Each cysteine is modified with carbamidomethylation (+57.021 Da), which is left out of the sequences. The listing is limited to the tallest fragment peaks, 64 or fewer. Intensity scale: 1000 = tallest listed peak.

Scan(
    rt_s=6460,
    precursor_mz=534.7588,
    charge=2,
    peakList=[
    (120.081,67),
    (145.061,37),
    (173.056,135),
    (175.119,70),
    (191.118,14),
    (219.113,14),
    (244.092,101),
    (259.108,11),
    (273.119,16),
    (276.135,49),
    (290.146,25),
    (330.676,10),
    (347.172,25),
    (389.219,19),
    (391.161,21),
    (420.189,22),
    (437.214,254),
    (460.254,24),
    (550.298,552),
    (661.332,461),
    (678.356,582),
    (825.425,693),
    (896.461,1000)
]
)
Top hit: [+43.0058]-EAFQLFDR
Posterior probability: 0.90
Modified residues: carbamylation on the N-terminus
Chemical formula: C48H69N13O15
Precursor mass error: -0.5 ppm
Explained intensity: 100%
Annotated peaks: 120.08 -> imm(F), 145.06 -> a1, 173.06 -> b1, 175.12 -> y1, 191.12 -> internal-AF-CO, 219.11 -> internal-AF, 244.09 -> b2, 273.12 -> y2-NH3, 276.14 -> internal-FQ, 290.15 -> y2, 330.68 -> y5-H2O^2+, 347.17 -> internal-AFQ, 389.22 -> internal-FQL, 391.16 -> b3, 420.19 -> y3-NH3, 437.21 -> y3, 460.25 -> internal-AFQL, 550.30 -> y4, 661.33 -> y5-NH3, 678.36 -> y5, 825.43 -> y6, 896.46 -> y7

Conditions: The origin of the sample is Homo sapiens. Sample details: clinical group: ovarian cancer metastasis; extract: ECM enrichment, urea solubilization, trypsin digest. The protease used was trypsin. Note that the instrument was Q Exactive.